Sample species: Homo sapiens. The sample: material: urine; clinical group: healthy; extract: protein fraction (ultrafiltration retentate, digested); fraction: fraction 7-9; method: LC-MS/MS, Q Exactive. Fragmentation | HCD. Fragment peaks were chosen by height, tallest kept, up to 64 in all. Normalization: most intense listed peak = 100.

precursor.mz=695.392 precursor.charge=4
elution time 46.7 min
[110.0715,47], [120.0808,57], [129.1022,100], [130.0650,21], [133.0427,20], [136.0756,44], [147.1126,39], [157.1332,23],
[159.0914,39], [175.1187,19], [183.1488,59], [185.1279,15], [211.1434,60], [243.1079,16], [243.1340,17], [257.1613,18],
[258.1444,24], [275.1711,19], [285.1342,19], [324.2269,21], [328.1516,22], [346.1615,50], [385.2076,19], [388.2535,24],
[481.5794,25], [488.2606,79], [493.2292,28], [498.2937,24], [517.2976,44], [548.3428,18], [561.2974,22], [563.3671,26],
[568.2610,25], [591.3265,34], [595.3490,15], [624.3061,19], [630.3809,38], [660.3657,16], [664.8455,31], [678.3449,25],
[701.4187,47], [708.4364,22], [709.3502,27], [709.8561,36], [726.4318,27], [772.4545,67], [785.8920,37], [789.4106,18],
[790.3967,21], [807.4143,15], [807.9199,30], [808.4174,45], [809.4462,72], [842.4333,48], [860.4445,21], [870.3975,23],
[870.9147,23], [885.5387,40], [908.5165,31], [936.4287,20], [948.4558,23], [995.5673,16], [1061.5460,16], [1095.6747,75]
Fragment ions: 147.1126 -> y1+ +K, 275.1711 -> y2+ +Q, 388.2535 -> y3+ +I, 517.2976 -> y4+ +E, 630.3809 -> y5+ +I, 701.4187 -> y6+ +A, 772.4545 -> y7+ +A, 885.5387 -> y8+ +L, 1095.6747 -> y10+ +PL, 548.3428 -> y10++, 563.3671 -> b5+, 726.4318 -> b6+ +Y, 995.5673 -> b9+ +PTA, 591.3265 -> b10++ +W, 664.8455 -> b11++ +M[+15.9949], 481.5794 -> b12+++ +N, 785.8920 -> b13++ +Q, 842.4333 -> b14++ +L, 129.1022 -> y1-H2O+, 257.1613 -> y2-H2O+, 258.1444 -> y2-NH3+, 211.1434 -> b2-NH3+, 157.1332 -> int(LA-CO), 185.1279 -> int(LA), 243.1079 -> int(NQ), 243.1340 -> int(IE), 324.2269 -> int(LPL), 385.2076 -> int(AAIE), 110.0715 -> immonium H, 136.0756 -> immonium Y, 159.0914 -> immonium W
Proposed peptide: VKHVVYPTAWM[+15.9949]NQLPLLAAIEIQK [99%]
Calculated monoisotopic mass: 2777.5302 Da
Explained intensity: 53%
Protein: Biotinidase (BTD, P43251)
Species: Homo sapiens